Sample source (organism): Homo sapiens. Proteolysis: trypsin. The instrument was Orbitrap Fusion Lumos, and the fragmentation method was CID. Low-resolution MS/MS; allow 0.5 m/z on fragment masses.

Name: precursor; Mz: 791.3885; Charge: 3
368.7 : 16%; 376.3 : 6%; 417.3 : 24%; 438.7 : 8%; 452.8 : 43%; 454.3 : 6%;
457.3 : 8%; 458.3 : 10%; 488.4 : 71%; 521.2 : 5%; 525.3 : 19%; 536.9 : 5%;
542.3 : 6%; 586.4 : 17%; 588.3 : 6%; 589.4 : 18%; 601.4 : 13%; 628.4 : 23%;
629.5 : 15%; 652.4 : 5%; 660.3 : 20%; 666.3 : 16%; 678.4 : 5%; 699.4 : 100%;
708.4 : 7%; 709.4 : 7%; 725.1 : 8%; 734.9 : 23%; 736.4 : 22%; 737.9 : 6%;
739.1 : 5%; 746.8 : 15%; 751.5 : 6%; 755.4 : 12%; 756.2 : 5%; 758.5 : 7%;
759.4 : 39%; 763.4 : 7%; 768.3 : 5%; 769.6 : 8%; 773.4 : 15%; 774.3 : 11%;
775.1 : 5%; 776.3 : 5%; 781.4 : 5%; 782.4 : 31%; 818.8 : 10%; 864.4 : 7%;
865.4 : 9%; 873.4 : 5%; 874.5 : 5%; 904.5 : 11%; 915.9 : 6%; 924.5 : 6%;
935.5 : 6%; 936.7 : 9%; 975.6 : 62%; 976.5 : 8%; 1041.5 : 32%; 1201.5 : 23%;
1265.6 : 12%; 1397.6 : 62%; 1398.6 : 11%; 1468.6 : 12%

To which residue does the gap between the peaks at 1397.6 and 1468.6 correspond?
A difference of 71.0 is observed; it matches alanine (A), residue mass 71.0.

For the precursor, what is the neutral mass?
Subtract 1.00728 from the m/z and multiply the result by 3: 2371.144 Da.

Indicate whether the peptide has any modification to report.
Yes, the peptide is modified: a TMT 6/10/11-plex tag on the N-terminus, carbamidomethylation on C11 and carbamidomethylation on C13.

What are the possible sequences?
[TMT6plex]-SHAPNPAAPVC[Carbamidomethyl]PC[Carbamidomethyl]LEGFYR
Est. probability: 99%
Runners-up: -

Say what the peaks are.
[(542.3, "y4"), (1041.5, "y8"), (521.2, "y8++"), (1201.5, "y9"), (601.4, "y9++"), (1397.6, "y11"), (699.4, "y11++"), (1468.6, "y12"), (734.9, "y12++"), (818.8, "y14++"), (924.5, "y16++"), (454.3, "b2"), (525.3, "b3"), (736.4, "b5"), (368.7, "b5++"), (417.3, "b6++"), (904.5, "b7"), (452.8, "b7++"), (975.6, "b8"), (488.4, "b8++"), (536.9, "b9++"), (586.4, "b10++"), (666.3, "b11++"), (935.5, "b16-H2O++"), (708.4, "a5"), (976.5, "b8 iso1"), (1398.6, "y11 iso1")]

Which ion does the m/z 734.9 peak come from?
The m/z 734.9 peak is y12++, meaning the last 12 residues (APVCPCLEGFYR), charge 2+.